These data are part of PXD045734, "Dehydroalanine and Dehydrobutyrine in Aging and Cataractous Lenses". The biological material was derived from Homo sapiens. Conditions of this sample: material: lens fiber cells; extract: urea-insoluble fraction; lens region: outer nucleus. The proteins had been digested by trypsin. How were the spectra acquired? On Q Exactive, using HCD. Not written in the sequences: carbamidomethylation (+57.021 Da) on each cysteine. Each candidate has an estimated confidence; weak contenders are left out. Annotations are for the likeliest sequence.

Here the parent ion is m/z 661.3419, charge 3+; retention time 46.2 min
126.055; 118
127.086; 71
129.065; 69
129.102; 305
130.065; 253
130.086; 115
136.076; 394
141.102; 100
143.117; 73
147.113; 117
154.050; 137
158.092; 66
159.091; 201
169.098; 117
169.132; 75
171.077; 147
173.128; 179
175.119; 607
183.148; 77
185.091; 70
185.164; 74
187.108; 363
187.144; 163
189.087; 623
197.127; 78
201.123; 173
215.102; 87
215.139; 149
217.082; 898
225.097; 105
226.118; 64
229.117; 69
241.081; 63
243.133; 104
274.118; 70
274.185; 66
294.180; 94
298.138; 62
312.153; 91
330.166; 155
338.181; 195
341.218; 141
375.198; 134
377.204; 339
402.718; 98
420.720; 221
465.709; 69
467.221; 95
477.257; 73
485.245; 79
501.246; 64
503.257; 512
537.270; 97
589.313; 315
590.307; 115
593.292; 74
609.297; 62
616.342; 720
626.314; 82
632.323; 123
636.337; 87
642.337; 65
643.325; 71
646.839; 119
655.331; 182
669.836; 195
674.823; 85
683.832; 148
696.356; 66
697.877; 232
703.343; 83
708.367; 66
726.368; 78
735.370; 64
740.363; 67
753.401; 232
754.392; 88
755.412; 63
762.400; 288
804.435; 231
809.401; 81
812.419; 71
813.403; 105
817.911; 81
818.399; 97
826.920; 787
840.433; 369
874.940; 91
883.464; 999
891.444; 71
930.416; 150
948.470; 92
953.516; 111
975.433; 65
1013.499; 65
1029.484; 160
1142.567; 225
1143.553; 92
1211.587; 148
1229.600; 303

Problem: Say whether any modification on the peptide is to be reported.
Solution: Modified: yes (deamidation on Q2 and deamidation on Q16).

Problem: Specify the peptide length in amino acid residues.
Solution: 17 residues long.

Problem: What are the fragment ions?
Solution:
175.119 → y1
375.198 → y3
503.257 → y4
616.342 → y5
753.401 → y6
377.204 → y6 2+
840.433 → y7
420.720 → y7 2+
953.516 → y8
477.257 → y8 2+
697.877 → y12 2+
762.400 → y13 2+
826.920 → y14 2+
883.464 → y15 2+
589.313 → y15 3+
632.323 → y16 3+
217.082 → b2
330.166 → b3
930.416 → b8
465.709 → b8 2+
1029.484 → b9
1142.567 → b10
1229.600 → b11
683.832 → b12 2+
158.092 → y1-NH3
485.245 → y4-H2O
817.911 → y14-H2O 2+
312.153 → b3-H2O
1211.587 → b11-H2O
674.823 → b12-H2O 2+
189.087 → a2
655.331 → precursor-H2O 3+
173.128 → int. LS-CO
201.123 → int. LS
215.139 → int. Q[Deamidated]L-CO
225.097 → int. SH
229.117 → int. EV
243.133 → int. Q[Deamidated]L
338.181 → int. LSH

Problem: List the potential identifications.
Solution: SQ[Deamidated]LEEGREVLSHLQAQ[Deamidated]R (confidence 95%)